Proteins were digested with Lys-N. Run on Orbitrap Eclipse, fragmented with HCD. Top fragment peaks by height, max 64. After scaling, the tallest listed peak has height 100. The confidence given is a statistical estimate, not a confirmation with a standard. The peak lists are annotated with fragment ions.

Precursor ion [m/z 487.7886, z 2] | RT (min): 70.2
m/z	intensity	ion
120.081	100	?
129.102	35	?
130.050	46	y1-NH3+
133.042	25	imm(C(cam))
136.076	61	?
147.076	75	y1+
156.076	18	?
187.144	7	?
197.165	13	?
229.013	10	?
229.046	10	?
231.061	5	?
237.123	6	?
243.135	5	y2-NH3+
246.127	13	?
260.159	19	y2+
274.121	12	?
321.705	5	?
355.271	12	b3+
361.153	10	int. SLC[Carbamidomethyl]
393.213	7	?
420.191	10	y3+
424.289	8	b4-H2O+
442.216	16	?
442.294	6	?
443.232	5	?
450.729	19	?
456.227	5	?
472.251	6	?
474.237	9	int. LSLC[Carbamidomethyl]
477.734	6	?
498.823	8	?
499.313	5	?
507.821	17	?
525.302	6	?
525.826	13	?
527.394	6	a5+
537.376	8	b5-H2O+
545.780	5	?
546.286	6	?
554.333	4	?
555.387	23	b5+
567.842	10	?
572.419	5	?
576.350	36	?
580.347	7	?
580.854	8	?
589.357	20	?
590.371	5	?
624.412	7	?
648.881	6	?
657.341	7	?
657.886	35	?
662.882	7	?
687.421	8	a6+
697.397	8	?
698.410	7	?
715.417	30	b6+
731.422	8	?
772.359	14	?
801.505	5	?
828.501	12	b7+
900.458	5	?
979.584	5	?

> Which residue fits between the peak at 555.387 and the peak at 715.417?
The gap amounts to 160.030; the matching residue is cysteine (C) with carbamidomethylation at residue mass 160.031.

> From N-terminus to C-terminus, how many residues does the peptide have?
Length: 8 residues.

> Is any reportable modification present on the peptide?
Yes. What should be reported: carbamidomethylation on C6.

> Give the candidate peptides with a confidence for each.
KLLSLC[Carbamidomethyl]LQ (0.99)

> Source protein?
STE20/SPS1-related proline-alanine-rich protein kinase (STK39, Q9UEW8), residues 312 to 319.

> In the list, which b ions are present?
b3, b5, b6 and b7.

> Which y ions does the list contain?
y1, y2 and y3.

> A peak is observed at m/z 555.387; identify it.
The ion b5+ gives the peak at m/z 555.387; it corresponds to the first 5 residues (KLLSL), charge 1+.